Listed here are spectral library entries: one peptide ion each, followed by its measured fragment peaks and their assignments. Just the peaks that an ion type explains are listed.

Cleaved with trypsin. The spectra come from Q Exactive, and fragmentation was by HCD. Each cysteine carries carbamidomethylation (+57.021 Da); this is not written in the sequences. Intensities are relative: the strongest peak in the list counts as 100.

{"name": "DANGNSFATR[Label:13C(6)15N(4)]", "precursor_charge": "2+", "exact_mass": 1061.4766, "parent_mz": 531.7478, "MZ": [120.081, 159.077, 185.128, 187.072, 357.213, 504.280, 591.312, 705.351, 762.369, 859.391, 876.407], "rel": [13, 100, 33, 35, 30, 35, 37, 31, 39, 27, 15], "label": ["imm(F)", "a2", "y1", "b2", "y3", "y4", "y5", "y6", "y7", "y8-NH3", "y8"]}
Confidence: 0.99

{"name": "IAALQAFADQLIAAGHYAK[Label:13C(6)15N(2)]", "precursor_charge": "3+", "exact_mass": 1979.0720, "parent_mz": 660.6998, "MZ": [101.072, 110.072, 120.081, 136.076, 137.117, 155.128, 157.134, 185.129, 187.072, 191.118, 200.104, 219.114, 226.165, 235.108, 242.150, 244.094, 256.166, 266.125, 313.188, 315.130, 334.141, 337.163, 347.171, 384.224, 389.227, 429.188, 526.286, 583.310, 654.350, 725.383, 797.411, 838.469, 951.550, 1194.644], "rel": [32, 14, 73, 20, 14, 18, 71, 100, 7, 9, 10, 10, 7, 19, 20, 8, 58, 4, 22, 10, 7, 4, 9, 8, 10, 7, 12, 16, 20, 47, 8, 36, 16, 13], "label": ["imm(Q)", "imm(H)", "imm(F)", "imm(Y)", "y1-H2O", "y1", "a2", "b2", "int. AD", "int. AF-CO", "int. QA", "int. AF", "y2", "int. YA", "int. LQ", "int. DQ", "b3", "int. AGH", "int. ALQ", "int. ADQ", "int. FAD", "int. AAGH", "int. QAF", "int. AALQ", "y3", "int. AGHY", "y4", "y5", "y6", "y7", "y15-H2O^2", "y8", "y9", "y11"]}
Confidence: 0.99

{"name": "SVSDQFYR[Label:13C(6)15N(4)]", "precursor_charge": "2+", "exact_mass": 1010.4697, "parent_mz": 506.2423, "MZ": [101.072, 120.081, 136.076, 159.113, 185.128, 187.108, 331.126, 348.192, 623.321, 738.344, 825.378], "rel": [20, 60, 24, 100, 41, 19, 6, 3, 16, 5, 45], "label": ["imm(Q)", "imm(F)", "imm(Y)", "a2", "y1", "b2", "int. SDQ", "y2", "y4", "y5", "y6"]}
Confidence: 0.98